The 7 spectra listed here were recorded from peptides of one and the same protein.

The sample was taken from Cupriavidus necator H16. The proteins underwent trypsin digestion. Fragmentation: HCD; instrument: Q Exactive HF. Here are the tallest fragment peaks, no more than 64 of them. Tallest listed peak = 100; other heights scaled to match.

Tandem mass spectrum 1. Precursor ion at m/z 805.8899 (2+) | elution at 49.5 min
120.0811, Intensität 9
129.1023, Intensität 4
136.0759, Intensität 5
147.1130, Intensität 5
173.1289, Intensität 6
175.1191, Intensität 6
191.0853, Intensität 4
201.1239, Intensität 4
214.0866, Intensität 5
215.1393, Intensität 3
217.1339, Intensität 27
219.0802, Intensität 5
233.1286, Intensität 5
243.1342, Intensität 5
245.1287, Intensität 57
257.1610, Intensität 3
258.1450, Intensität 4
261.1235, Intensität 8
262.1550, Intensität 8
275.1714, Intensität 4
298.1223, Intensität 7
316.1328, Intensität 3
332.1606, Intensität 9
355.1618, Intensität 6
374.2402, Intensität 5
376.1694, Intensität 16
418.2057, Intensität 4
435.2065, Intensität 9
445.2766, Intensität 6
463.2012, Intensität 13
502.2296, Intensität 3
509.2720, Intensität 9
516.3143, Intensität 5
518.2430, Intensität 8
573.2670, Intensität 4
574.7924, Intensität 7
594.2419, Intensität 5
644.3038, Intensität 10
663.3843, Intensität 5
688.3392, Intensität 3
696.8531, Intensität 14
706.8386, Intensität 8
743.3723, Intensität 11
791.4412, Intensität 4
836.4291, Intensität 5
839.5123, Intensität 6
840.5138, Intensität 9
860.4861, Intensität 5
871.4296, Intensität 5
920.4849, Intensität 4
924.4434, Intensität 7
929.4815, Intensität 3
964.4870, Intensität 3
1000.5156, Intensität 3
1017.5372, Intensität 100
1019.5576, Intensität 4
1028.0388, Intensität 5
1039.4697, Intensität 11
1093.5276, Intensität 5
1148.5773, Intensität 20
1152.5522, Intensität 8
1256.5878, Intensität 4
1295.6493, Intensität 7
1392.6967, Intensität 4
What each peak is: 120.0811 = Imm-F | 129.1023 = y1-H2O | 147.1130 = y1 | 191.0853 = a2 | 217.1339 = internal-PF-CO | 219.0802 = b2 | 245.1287 = internal-PF | 257.1610 = y2-H2O | 258.1450 = y2-NH3 | 275.1714 = y2 | 298.1223 = b3-H2O | 316.1328 = b3 | 332.1606 = internal-SPF | 355.1618 = internal-PEQ | 374.2402 = y3 | 376.1694 = internal-PFM | 418.2057 = internal-QFAA | 435.2065 = a4 | 445.2766 = y4 | 463.2012 = b4 | 502.2296 = internal-PEQF | 509.2720 = y9²⁺ | 516.3143 = y5 | 573.2670 = internal-PEQFA | 574.7924 = y10²⁺ | 594.2419 = b5 | 644.3038 = internal-PEQFAA | 663.3843 = y6 | 688.3392 = y12-NH3²⁺ | 696.8531 = y12²⁺ | 791.4412 = y7 | 920.4849 = y8 | 1000.5156 = y9-NH3 | 1017.5372 = y9 | 1148.5773 = y10 | 1295.6493 = y11 | 1392.6967 = y12
Top candidate: MSPFMPEQFAAVQK 99%

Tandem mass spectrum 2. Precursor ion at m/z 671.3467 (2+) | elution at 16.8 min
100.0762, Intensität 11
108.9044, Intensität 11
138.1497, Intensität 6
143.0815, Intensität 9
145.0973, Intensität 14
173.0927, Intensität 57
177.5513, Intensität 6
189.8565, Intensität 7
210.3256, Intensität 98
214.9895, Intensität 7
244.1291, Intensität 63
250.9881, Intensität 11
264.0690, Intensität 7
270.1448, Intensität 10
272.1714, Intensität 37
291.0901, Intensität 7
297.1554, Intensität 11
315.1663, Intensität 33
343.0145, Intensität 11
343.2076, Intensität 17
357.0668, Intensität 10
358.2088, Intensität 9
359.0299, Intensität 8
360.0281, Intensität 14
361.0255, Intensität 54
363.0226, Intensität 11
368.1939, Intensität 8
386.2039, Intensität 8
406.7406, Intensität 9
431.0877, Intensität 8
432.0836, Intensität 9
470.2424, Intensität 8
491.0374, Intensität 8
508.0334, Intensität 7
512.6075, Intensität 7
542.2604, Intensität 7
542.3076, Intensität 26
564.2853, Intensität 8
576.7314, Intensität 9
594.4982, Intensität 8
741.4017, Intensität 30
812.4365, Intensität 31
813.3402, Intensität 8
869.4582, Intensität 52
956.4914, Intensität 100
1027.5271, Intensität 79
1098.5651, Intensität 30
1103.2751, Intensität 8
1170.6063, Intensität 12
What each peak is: 143.0815 = internal-AA | 145.0973 = a2 | 173.0927 = b2 | 244.1291 = b3 | 272.1714 = y2 | 297.1554 = b4-H2O | 315.1663 = b4 | 343.2076 = y3 | 358.2088 = a5 | 368.1939 = b5-H2O | 386.2039 = b5 | 542.3076 = y5 | 741.4017 = y7 | 812.4365 = y8 | 869.4582 = y9 | 956.4914 = y10 | 1027.5271 = y11 | 1098.5651 = y12
Top candidate: TAAAASGAAQQAAPR 99%

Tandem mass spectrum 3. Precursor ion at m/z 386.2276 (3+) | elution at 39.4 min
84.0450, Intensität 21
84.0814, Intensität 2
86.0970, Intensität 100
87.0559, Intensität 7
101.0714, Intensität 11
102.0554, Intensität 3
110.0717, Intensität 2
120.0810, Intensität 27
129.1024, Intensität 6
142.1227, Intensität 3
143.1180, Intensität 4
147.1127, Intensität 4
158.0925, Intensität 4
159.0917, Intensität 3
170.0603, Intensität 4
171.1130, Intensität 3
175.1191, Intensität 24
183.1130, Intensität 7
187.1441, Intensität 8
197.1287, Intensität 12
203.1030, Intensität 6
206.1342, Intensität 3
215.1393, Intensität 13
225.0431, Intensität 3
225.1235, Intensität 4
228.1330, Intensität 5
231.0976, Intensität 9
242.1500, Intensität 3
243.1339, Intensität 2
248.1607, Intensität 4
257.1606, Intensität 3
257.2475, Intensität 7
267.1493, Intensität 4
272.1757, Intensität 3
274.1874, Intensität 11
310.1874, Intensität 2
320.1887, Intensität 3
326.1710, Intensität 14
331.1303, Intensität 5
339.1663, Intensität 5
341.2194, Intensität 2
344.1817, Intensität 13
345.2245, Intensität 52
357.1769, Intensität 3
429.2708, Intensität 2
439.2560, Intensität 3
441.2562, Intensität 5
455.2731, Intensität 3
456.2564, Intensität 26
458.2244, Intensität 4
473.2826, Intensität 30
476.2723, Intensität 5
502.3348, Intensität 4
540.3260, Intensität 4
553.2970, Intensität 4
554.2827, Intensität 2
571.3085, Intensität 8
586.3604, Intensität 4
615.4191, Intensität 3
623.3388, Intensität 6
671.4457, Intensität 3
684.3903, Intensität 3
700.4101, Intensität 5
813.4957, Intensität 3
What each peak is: 84.0450 = Imm-E-H2O | 86.0970 = Imm-L/I | 87.0559 = Imm-N | 101.0714 = Imm-Q | 102.0554 = Imm-E | 143.1180 = internal-AV-CO | 158.0925 = y1-NH3 | 171.1130 = internal-AV | 175.1191 = y1 | 187.1441 = a2 | 197.1287 = b2-H2O | 203.1030 = internal-TE-CO | 215.1393 = b2 | 225.1235 = internal-EL-H2O | 228.1330 = internal-LN | 231.0976 = internal-TE | 242.1500 = internal-LQ | 243.1339 = internal-EL | 257.1606 = y2-NH3 | 274.1874 = y2 | 326.1710 = b3-H2O | 339.1663 = internal-ELN-H2O | 341.2194 = internal-LNL | 344.1817 = b3 | 345.2245 = y3 | 357.1769 = internal-ELN | 439.2560 = b4-H2O | 455.2731 = y4-H2O | 456.2564 = y4-NH3 | 458.2244 = internal-TELN | 473.2826 = y4 | 553.2970 = b5-H2O | 554.2827 = b5-NH3 | 571.3085 = b5 | 684.3903 = b6 | 700.4101 = y6 | 813.4957 = y7
Top candidate: LTELNLQAVR 99%

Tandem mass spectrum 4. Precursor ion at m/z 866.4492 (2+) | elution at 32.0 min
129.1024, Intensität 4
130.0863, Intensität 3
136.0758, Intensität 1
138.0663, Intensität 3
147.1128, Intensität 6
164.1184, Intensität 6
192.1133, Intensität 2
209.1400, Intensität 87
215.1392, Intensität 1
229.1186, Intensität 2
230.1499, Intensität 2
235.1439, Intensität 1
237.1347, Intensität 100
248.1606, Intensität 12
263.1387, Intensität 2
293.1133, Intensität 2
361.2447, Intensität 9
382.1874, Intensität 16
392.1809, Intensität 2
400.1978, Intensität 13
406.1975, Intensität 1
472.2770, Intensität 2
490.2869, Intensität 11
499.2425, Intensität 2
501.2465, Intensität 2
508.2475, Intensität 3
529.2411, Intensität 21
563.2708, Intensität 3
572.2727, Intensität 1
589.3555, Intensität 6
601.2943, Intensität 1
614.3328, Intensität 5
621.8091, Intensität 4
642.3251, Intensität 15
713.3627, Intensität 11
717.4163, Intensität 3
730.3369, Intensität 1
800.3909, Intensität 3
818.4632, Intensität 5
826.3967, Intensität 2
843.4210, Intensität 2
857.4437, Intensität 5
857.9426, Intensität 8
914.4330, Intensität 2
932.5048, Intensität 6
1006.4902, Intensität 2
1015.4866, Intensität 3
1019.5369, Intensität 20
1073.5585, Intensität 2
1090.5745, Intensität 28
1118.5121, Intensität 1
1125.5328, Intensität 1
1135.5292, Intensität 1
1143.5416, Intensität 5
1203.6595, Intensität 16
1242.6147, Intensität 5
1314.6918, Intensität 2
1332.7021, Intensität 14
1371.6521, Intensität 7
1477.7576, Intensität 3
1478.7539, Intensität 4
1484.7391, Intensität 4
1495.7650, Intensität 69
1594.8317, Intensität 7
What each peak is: 129.1024 = y1-H2O | 130.0863 = y1-NH3 | 136.0758 = Imm-Y | 147.1128 = y1 | 209.1400 = a2 | 215.1392 = internal-LT | 229.1186 = internal-VE | 230.1499 = y2-H2O | 235.1439 = internal-VY-CO | 237.1347 = b2 | 248.1606 = y2 | 263.1387 = internal-VY | 293.1133 = internal-YE | 361.2447 = y3 | 382.1874 = b3-H2O | 392.1809 = internal-VYE | 400.1978 = b3 | 406.1975 = internal-YEI | 472.2770 = y4-H2O | 490.2869 = y4 | 499.2425 = b9-H2O²⁺ | 501.2465 = a4 | 508.2475 = b9²⁺ | 529.2411 = b4 | 563.2708 = b10-H2O²⁺ | 572.2727 = b10²⁺ | 589.3555 = y5 | 614.3328 = a5 | 621.8091 = b11²⁺ | 642.3251 = b5 | 713.3627 = b6 | 717.4163 = y6 | 800.3909 = b7 | 818.4632 = y7 | 857.4437 = prec-H2O²⁺ | 857.9426 = prec-NH3²⁺ | 914.4330 = b8 | 932.5048 = y8 | 1015.4866 = b9 | 1019.5369 = y9 | 1090.5745 = y10 | 1125.5328 = b10-H2O | 1143.5416 = b10 | 1203.6595 = y11 | 1242.6147 = b11 | 1314.6918 = y12-H2O | 1332.7021 = y12 | 1371.6521 = b12 | 1477.7576 = y13-H2O | 1478.7539 = y13-H2O 13C | 1484.7391 = b13 | 1495.7650 = y13 | 1594.8317 = y14
Top candidate: HVYEIASNTQVELTK 99%

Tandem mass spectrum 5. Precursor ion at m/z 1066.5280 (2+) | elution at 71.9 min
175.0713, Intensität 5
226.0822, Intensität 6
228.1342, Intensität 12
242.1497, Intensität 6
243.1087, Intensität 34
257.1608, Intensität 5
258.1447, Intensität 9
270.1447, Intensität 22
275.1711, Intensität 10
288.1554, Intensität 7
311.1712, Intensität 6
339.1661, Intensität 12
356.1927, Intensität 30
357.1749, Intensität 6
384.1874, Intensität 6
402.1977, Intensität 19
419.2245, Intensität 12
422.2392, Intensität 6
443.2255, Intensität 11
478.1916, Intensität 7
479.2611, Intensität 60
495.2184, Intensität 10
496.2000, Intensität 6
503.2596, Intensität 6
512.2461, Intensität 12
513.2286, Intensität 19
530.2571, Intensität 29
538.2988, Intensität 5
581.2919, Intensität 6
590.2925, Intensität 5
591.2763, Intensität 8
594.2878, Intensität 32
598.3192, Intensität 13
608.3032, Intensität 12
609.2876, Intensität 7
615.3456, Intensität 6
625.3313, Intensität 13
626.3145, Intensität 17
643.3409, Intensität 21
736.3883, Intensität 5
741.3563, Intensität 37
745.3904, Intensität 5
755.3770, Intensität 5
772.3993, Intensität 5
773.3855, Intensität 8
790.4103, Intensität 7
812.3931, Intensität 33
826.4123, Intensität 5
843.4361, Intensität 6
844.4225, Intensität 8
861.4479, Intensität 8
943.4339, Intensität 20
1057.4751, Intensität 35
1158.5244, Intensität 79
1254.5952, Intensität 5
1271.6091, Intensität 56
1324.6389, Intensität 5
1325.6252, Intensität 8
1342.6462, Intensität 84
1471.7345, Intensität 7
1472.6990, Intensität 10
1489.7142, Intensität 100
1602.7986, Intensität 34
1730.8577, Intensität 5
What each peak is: 175.0713 = b2 | 228.1342 = internal-LN | 242.1497 = internal-QL | 243.1087 = internal-NQ | 257.1608 = y2-H2O | 258.1447 = y2-NH3 | 270.1447 = b3-H2O | 275.1711 = y2 | 288.1554 = b3 | 356.1927 = internal-LNQ | 384.1874 = b4-H2O | 402.1977 = b4 | 422.2392 = y3 | 443.2255 = internal-SLNQ | 479.2611 = y4 | 503.2596 = internal-NQLF | 512.2461 = b5-H2O | 513.2286 = b5-NH3 | 530.2571 = b5 | 594.2878 = y5 | 615.3456 = a6 | 625.3313 = b6-H2O | 626.3145 = b6-NH3 | 643.3409 = b6 | 741.3563 = y6 | 772.3993 = b7-H2O | 773.3855 = b7-NH3 | 790.4103 = b7 | 812.3931 = y7 | 843.4361 = b8-H2O | 844.4225 = b8-NH3 | 861.4479 = b8 | 943.4339 = y8 | 1057.4751 = y9 | 1158.5244 = y10 | 1271.6091 = y11 | 1324.6389 = y12-H2O | 1325.6252 = y12-NH3 | 1342.6462 = y12 | 1472.6990 = y13-NH3 | 1489.7142 = y13 | 1602.7986 = y14 | 1730.8577 = y15
Top candidate: SSLNQLFALTNMAFDGFQK 99%

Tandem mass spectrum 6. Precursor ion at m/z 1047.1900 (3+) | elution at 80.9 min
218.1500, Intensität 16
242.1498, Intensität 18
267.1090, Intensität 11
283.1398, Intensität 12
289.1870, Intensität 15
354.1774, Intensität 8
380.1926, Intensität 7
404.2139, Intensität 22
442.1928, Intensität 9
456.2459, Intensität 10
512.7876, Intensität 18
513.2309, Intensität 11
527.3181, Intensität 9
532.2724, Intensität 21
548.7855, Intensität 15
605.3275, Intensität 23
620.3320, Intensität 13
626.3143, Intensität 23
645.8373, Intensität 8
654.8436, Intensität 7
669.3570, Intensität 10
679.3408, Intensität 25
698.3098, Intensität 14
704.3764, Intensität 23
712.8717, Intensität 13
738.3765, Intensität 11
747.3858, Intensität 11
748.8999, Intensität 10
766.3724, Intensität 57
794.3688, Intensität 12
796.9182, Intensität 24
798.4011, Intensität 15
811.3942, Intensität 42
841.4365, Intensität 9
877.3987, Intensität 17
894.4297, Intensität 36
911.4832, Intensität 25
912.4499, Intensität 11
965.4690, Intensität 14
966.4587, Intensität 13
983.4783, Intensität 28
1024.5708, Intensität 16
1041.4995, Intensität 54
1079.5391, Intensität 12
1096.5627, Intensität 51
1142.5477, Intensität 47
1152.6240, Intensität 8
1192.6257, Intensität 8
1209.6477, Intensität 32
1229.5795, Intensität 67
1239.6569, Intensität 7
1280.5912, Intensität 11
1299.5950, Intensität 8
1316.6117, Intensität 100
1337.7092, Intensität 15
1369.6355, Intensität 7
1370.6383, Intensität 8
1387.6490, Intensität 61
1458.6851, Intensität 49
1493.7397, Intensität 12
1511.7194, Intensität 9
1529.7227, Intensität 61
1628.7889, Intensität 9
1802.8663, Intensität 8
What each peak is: 218.1500 = y2 | 242.1498 = internal-LQ | 283.1398 = b3 | 289.1870 = y3 | 354.1774 = b4 | 404.2139 = y4 | 442.1928 = internal-PAGSE | 513.2309 = internal-PAGSEA | 532.2724 = y5 | 679.3408 = y6 | 698.3098 = b8 | 766.3724 = y7 | 794.3688 = b9-NH3 | 811.3942 = b9 | 877.3987 = y8-NH3 | 894.4297 = y8 | 912.4499 = b10 | 965.4690 = b11-H2O | 966.4587 = b11-NH3 | 983.4783 = b11 | 1041.4995 = y9 | 1079.5391 = b12-NH3 | 1096.5627 = b12 | 1142.5477 = y10 | 1192.6257 = b13-NH3 | 1209.6477 = b13 | 1229.5795 = y11 | 1299.5950 = y12-NH3 | 1316.6117 = y12 | 1337.7092 = b14 | 1369.6355 = y13-H2O | 1370.6383 = y13-H2O 13C | 1387.6490 = y13 | 1458.6851 = y14 | 1511.7194 = y15-H2O | 1529.7227 = y15 | 1628.7889 = y16 | 1802.8663 = y18
Top candidate: NAPAGSEAITALLQSSVAAASSTFQSFQDAAK 99%

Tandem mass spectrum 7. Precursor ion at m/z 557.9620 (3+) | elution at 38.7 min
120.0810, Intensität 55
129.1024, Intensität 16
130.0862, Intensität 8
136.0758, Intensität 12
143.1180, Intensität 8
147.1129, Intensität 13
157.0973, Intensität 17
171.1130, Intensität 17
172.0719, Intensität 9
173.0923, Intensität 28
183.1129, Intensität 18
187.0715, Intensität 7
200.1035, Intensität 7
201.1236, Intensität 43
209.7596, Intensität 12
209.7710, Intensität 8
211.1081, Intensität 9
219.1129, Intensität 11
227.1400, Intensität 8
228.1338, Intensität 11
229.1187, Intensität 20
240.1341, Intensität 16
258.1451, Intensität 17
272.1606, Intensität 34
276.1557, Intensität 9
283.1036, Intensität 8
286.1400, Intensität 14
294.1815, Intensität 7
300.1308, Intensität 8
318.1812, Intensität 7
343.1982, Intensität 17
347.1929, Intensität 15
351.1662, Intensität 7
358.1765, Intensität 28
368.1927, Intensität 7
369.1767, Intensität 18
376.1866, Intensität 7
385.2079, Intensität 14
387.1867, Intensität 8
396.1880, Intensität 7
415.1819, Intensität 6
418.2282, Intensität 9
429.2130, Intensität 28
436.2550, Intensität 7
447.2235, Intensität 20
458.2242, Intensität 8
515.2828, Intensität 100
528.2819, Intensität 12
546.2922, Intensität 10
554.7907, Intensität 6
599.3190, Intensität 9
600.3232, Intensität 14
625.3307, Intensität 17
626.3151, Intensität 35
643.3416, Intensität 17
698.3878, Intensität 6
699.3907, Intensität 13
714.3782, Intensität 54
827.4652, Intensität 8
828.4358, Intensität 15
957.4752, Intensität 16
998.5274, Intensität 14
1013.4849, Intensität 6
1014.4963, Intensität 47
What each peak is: 120.0810 = Imm-F | 129.1024 = y1-H2O | 130.0862 = y1-NH3 | 143.1180 = internal-AV-CO | 147.1129 = y1 | 171.1130 = internal-AV | 172.0719 = internal-GN | 200.1035 = internal-AQ | 201.1236 = a2 | 211.1081 = b2-H2O | 219.1129 = internal-FA | 228.1338 = internal-VQ | 229.1187 = b2 | 240.1341 = internal-PAA | 258.1451 = y5²⁺ | 276.1557 = y2 | 300.1308 = internal-QGN | 318.1812 = internal-VFA | 347.1929 = y3 | 358.1765 = b3-H2O | 368.1927 = internal-AQPA | 369.1767 = internal-PAAE | 376.1866 = b3 | 418.2282 = y4 | 429.2130 = b4-H2O | 447.2235 = b4 | 515.2828 = y5 | 528.2819 = b5-H2O | 546.2922 = b5 | 554.7907 = y11-H2O²⁺ | 625.3307 = y6-H2O | 626.3151 = y6-NH3 | 643.3416 = y6 | 714.3782 = y7 | 827.4652 = y8 | 998.5274 = y10
Top candidate: EVFAVQGNLAQPAAEK 99%
Likely co-fragmented peptide: VGEEVYAAFK/2 at m/z 556.78, with 157.0973 = b2 | 286.1400 = b3 | 294.1815 = y2 | 415.1819 = b4 | 436.2550 = y4 | 599.3190 = y5 | 698.3878 = y6

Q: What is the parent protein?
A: Phasin (PHA-granule associated protein) (phaP3, Q0K9Q2).

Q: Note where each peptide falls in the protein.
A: MSPFMPEQFAAVQK (1-14), SSLNQLFALTNMAFDGFQK (15-33), LTELNLQAVR (34-43), EVFAVQGNLAQPAAEK (64-79), HVYEIASNTQVELTK (86-100), NAPAGSEAITALLQSSVAAASSTFQSFQDAAK (123-154), TAAAASGAAQQAAPR (167-181).

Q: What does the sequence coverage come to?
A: They cover 121 of 185 residues (65%).